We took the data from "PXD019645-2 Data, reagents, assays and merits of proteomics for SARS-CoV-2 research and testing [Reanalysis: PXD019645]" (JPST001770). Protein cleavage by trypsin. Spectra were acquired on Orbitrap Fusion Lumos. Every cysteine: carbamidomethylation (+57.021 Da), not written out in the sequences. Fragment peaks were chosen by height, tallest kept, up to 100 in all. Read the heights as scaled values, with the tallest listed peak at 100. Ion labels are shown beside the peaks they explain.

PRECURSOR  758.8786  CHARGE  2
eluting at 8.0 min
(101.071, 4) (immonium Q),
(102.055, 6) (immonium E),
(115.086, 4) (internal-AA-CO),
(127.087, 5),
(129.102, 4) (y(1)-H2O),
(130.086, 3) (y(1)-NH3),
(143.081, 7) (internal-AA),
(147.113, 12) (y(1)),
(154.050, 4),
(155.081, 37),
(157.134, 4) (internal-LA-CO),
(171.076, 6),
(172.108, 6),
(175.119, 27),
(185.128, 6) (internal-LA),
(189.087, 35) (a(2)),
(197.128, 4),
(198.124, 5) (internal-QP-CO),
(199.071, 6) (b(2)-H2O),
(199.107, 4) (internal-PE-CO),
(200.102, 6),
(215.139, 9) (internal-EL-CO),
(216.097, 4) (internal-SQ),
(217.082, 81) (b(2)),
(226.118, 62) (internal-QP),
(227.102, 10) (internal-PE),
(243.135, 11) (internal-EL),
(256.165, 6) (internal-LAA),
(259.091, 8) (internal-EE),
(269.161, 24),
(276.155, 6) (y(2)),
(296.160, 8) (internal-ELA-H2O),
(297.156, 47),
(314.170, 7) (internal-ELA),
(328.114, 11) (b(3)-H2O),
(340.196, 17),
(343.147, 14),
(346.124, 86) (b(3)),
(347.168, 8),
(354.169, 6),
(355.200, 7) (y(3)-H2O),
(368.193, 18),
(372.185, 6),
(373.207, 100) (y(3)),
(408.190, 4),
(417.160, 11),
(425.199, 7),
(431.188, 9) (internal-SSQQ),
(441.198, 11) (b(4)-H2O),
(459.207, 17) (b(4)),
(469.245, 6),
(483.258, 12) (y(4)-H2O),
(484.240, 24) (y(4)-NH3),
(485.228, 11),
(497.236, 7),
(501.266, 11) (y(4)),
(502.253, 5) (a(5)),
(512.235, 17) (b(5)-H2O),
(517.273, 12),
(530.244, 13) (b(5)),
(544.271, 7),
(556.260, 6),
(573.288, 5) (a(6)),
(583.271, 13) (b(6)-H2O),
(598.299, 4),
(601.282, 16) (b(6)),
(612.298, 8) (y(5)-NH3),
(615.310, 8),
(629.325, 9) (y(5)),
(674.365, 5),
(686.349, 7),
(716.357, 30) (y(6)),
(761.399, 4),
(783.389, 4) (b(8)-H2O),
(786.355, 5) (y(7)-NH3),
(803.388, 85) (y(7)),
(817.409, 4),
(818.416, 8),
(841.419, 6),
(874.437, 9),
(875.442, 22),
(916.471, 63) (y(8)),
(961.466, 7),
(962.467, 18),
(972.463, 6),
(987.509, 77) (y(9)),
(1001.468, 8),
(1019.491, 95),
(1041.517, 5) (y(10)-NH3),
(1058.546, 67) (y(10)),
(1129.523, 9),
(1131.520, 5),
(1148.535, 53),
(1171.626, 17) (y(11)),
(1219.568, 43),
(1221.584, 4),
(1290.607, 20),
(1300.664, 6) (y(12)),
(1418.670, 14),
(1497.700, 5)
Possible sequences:
- SEELAALSSQQPEK [very high, 99%]
Calculated monoisotopic mass: 1515.7417 Da; Mass error: +0.6 ppm; Share of listed intensity explained: 61%